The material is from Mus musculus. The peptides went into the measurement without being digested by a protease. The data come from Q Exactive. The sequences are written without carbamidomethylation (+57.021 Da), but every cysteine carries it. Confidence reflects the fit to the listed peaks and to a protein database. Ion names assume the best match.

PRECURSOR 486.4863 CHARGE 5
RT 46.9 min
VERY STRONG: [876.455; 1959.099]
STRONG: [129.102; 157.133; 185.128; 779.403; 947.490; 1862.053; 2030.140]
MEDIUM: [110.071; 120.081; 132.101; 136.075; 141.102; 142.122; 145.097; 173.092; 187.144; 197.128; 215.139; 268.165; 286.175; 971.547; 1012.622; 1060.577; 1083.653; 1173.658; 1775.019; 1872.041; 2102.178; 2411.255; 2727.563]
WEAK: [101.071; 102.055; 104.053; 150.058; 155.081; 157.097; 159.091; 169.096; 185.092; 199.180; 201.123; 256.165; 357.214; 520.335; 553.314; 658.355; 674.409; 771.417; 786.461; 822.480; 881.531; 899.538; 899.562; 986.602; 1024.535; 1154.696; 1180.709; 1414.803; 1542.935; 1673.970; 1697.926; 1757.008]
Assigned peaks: y6 at 779.403, y7 at 876.455, y8 at 947.490, y9 at 1060.577, y10 at 1173.658, y13 at 1542.935, y14 at 1673.970, y15 at 1775.019, y16 at 1862.053, y17 at 1959.099, y18 at 2030.140, b2 at 215.139, b3 at 286.175, y15-H2O at 1757.008, y17-NH3^2+ at 971.547, b2-H2O at 197.128, b3-H2O at 268.165, a2 at 187.144, internal-AP-CO at 141.102, internal-TA-CO at 145.097, internal-TA-H2O at 155.081, internal-PS-CO at 157.097, internal-AL-CO at 157.133, internal-AP at 169.096, internal-TA at 173.092, internal-PS at 185.092, internal-AL at 185.128, internal-ALA at 256.165, internal-TALA at 357.214, internal-PSTMKI at 658.355, internal-PPERKY at 771.417, immonium E at 102.055, immonium M at 104.053, immonium Y at 136.075
Proposed peptides: {"ITALAPSTMKIKIIAPPERKYS": 0.99}
Chemical formula: C111H190N28O30S
Calculated mass: 2427.3923 Da
Matched intensity: 72%
Residues the ladder does not order: I1-T2, K10-K12, P17-S22